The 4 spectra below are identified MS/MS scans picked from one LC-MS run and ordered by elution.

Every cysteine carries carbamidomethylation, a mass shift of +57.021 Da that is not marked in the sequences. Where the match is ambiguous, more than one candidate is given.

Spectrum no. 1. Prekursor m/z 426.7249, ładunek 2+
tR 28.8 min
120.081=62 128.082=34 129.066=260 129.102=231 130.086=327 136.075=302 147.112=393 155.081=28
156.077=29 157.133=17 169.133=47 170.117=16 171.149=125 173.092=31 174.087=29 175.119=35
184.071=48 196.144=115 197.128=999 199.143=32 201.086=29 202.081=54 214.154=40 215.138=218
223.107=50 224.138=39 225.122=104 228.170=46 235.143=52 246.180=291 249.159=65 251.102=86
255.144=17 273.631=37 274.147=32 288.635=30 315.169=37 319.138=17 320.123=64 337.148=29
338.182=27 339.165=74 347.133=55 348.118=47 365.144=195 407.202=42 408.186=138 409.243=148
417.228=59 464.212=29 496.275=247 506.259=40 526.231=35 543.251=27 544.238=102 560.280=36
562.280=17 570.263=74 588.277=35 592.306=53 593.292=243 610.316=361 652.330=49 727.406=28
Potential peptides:
  Q[+0.9840]INSYVK (90%)
  QINSYVK via the M+1 peak (10%)
Either deamidation, or the instrument picked a heavier isotope.
Ion assignments for the leading candidate: 129.10 (y1-H2O); 130.09 (y1-NH3); 136.08 (imm(Y)); 147.11 (y1); 174.09 (NS-CO internal); 184.07 (NS-H2O internal); 202.08 (NS internal); 215.14 (a2); 223.11 (SY-CO internal); 225.12 (b2-H2O); 228.17 (y2-H2O); 246.18 (y2); 251.10 (SY internal); 339.17 (b3-H2O); 347.13 (NSY-H2O internal); 365.14 (NSY internal); 409.24 (y3); 464.21 (NSYV internal); 496.28 (y4); 592.31 (y5-H2O); 593.29 (y5-NH3); 610.32 (y5)

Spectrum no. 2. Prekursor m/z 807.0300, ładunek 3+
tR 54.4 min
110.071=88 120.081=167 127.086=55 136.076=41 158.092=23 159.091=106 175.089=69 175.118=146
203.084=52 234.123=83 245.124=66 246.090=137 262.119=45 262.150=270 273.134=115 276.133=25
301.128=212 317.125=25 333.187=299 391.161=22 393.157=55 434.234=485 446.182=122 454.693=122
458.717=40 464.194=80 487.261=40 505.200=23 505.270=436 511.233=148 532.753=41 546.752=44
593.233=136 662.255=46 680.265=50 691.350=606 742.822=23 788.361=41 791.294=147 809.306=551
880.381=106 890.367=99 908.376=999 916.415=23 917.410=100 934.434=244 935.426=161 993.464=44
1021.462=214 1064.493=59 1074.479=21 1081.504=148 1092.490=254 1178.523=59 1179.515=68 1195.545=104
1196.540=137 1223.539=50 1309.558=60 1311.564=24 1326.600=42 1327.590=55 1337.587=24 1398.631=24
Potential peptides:
  HYYESEVLAMNFQDWATASR via the M+1 peak (90%)
Ion assignments: 110.07 (imm(H)); 120.08 (imm(F)); 136.08 (imm(Y)); 158.09 (y1-NH3); 159.09 (imm(W)); 175.09 (AM-CO internal); 175.12 (y1); 203.08 (AM internal); 234.12 (NF-CO internal); 245.12 (y2-NH3); 246.09 (MN internal); 262.12 (NF internal); 262.15 (y2); 273.13 (a2); 276.13 (FQ internal); 301.13 (b2); 317.13 (AMN internal); 333.19 (y3); 391.16 (FQD internal); 393.16 (MNF internal); 434.23 (y4); 446.18 (b3-H2O); 454.69 (b7++); 458.72 (y8-H2O++); 464.19 (b3); 487.26 (y5-H2O); 505.20 (NFQD internal); 505.27 (y5); 511.23 (b8++); 546.75 (b9++); 593.23 (b4); 662.26 (b5-H2O); 680.27 (b5); 691.35 (y6); 742.82 (b12++); 788.36 (y7-H2O); 791.29 (b6-H2O); 809.31 (b6); 880.38 (a7); 890.37 (b7-H2O); 908.38 (b7); 917.41 (y8-NH3); 934.43 (y8); 993.46 (a8); 1021.46 (b8); 1074.48 (b9-H2O); 1081.50 (y9); 1092.49 (b9); 1178.52 (y10-NH3); 1195.55 (y10); 1196.54 (y10 13C); 1223.54 (b10); 1309.56 (y11-NH3); 1337.59 (b11)

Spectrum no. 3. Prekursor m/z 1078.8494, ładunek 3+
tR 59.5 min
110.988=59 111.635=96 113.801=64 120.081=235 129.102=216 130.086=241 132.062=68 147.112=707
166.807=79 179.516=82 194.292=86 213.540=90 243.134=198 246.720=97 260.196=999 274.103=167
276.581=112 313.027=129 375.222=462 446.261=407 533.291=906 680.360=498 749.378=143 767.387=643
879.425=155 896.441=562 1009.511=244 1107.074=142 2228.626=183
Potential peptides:
  SDTSLEMTMGNALFLDGSLELLESFSADIK (90%)
Ion assignments: 120.08 (imm(F)); 129.10 (y1-H2O); 130.09 (y1-NH3); 147.11 (y1); 243.13 (LE internal); 260.20 (y2); 274.10 (SAD internal); 375.22 (y3); 446.26 (y4); 533.29 (y5); 680.36 (y6); 749.38 (y7-H2O); 767.39 (y7); 896.44 (y8); 1009.51 (y9)

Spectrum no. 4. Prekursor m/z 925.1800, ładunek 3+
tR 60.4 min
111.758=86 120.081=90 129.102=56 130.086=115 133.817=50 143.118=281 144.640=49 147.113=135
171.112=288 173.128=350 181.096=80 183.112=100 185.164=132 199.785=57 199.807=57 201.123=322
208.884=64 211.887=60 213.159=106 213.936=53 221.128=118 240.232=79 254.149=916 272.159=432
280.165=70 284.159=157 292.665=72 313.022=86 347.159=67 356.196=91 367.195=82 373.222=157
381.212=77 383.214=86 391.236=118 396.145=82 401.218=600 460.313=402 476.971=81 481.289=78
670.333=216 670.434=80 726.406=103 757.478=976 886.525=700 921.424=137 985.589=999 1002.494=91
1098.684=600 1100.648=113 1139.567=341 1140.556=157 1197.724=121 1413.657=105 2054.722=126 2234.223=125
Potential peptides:
  AVTFPLGNAQSSTTVTVLVEPTVSLIK via the M+1 peak (85%)
  AVTFPLGNAQ[+0.9840]SSTTVTVLVEPTVSLIK (5%)
Either deamidation, or the instrument picked a heavier isotope.
Ion assignments for the leading candidate: 120.08 (imm(F)); 129.10 (y1-H2O); 130.09 (y1-NH3); 143.12 (a2); 147.11 (y1); 171.11 (b2); 173.13 (VT-CO internal); 183.11 (VT-H2O internal); 185.16 (VL-CO internal); 201.12 (VT internal); 213.16 (VL internal); 254.15 (b3-H2O); 272.16 (b3); 401.22 (b4-H2O); 460.31 (y4); 757.48 (y7); 886.53 (y8); 985.59 (y9); 1098.68 (y10)

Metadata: The origin of the sample is Homo sapiens. enzyme=trypsin. Which fragmentation method? HCD.